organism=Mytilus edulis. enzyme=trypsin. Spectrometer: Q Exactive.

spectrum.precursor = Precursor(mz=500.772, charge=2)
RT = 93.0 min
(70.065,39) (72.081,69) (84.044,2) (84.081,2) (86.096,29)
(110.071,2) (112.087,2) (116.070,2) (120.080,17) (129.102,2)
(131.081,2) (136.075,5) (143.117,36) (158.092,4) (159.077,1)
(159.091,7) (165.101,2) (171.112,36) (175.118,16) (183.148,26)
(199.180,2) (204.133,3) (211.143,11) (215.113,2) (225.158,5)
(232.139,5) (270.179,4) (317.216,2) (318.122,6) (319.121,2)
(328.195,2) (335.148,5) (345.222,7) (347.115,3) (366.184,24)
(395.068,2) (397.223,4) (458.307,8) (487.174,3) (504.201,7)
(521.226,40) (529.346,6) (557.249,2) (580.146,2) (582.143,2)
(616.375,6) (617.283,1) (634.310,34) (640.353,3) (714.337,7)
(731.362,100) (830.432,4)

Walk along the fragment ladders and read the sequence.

The precursor is at m/z 500.772, its charge is 2+, and its neutral mass is 999.529 Da.

Series: y; read from: C-terminus; start: water plus a proton (19.018):
y1 175.118: +156.100 = R
y2 335.148: +160.030 = C(+57.02)
y3 521.226: +186.078 = W
y4 634.310: +113.084 = L/I
y5 731.362: +97.052 = P
y6 830.432: +99.070 = V
End of the y ladder to MH+: 170.10 = a gap, perhaps A + V, or G + L/I

b-ion ladder, read starting at the N-terminus, from a single proton (1.007):
b2 171.112: +170.105 = a gap, perhaps A + V, or G + L/I
b3 270.179: +99.067 = V

The steps fix <gap 170.105>VPLWC(cam)R, where a mass stands for residues that they leave open. Read L as L or I.

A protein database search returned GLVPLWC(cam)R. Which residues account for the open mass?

GL weighs 170.106, for the gap of 170.105.
Its calculated mass is 999.532 Da, and the precursor gives 999.529.

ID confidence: 99%
Fragment ions: 70.07 is imm(P) | 72.08 is imm(V) | 86.10 is imm(L/I) | 112.09 is imm(R-NH3) | 143.12 is a2 | 158.09 is y1-NH3 | 159.09 is imm(W) | 171.11 is b2 | 175.12 is y1 | 183.15 is int PL-CO | 211.14 is int PL | 270.18 is b3 | 318.12 is y2-NH3 | 319.12 is int WC(cam)-CO | 335.15 is y2 | 347.12 is int WC(cam) | 366.18 is y5²⁺ | 397.22 is int PLW | 504.20 is y3-NH3 | 521.23 is y3 | 557.25 is int PLWC(cam) | 617.28 is y4-NH3 | 634.31 is y4 | 714.34 is y5-NH3 | 731.36 is y5 | 830.43 is y6